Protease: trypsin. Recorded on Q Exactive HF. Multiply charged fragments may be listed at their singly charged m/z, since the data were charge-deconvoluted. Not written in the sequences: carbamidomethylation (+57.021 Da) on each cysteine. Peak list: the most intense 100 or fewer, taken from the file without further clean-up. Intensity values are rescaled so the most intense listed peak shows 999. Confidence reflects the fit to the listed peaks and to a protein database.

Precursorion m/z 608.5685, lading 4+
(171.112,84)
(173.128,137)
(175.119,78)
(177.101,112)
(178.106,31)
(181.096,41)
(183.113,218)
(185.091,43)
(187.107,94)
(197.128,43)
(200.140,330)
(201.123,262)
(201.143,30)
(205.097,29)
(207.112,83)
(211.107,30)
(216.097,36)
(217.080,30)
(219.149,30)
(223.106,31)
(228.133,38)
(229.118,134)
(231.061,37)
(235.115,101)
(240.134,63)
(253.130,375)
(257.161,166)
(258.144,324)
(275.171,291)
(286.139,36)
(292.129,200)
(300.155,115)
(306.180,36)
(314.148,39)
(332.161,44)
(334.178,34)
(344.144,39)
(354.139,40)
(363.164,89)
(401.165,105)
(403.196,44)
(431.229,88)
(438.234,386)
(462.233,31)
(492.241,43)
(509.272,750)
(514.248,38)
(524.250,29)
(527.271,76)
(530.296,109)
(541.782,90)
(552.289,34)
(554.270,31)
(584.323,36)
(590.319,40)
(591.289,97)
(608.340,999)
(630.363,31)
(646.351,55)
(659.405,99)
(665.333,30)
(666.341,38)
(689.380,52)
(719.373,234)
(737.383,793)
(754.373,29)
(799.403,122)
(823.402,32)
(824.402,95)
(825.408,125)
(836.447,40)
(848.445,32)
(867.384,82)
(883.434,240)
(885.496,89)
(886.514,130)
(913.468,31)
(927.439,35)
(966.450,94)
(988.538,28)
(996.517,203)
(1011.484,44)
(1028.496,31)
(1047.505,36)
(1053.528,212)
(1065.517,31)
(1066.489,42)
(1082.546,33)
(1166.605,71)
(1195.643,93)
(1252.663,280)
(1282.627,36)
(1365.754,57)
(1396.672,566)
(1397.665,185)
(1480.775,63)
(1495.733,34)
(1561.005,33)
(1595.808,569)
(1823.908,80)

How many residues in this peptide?
Its length is 22 residues.

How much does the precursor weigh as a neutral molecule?
2430.245 Da, the result of (m/z minus 1.00728) times 4.

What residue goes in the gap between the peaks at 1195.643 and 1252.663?
The distance between the peaks is 57.020, which fits the residue mass of glycine (G), 57.021.

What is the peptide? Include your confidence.
AKPSFVVSHEIGIDDVEVAYQK
Reliability: 99%

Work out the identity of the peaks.
275.171 y2, 438.234 y3, 509.272 y4, 737.383 y6, 836.447 y7, 1066.489 y9, 200.140 b2, 630.363 b6, 1082.546 b10, 541.782 b10²⁺, 1195.643 b11, 1252.663 b12, 1365.754 b13, 1480.775 b14, 1595.808 b15, 1823.908 b17, 665.333 b19³⁺, 257.161 y2-H2O, 258.144 y2-NH3, 211.107 y3-NH3²⁺, 492.241 y4-NH3, 719.373 y6-H2O, 666.341 y12-H2O²⁺, 799.403 y14-H2O²⁺, 183.113 b2-NH3, 1065.517 b10-NH3, 171.112 int. IG, 185.091 int. PS, 187.107 int. VS, 201.123 int. ID-CO, 229.118 int. ID, 231.061 int. DD, 286.139 int. GID, 292.129 int. YQ, 300.155 int. EIG, 314.148 int. PSF-H2O, 332.161 int. PSF, 334.178 int. SFV, 344.144 int. IDD, 354.139 int. SHE, 363.164 int. AYQ, 401.165 int. GIDD, 431.229 int. PSFV, 462.233 int. VAYQ, 530.296 int. PSFVV, 201.143 b2+i

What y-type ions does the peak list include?
y2, y3, y4, y6, y7 and y9.

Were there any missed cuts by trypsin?
No.

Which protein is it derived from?
Glutathione-independent formaldehyde dehydrogenase (VDGE_09254, A0A444S172), residues 343 to 364 (other genes whose proteins hold it: 1).

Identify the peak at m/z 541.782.
m/z: 541.782 | Ion: b10²⁺ | Description: the first 10 residues (AKPSFVVSHE), charge 2+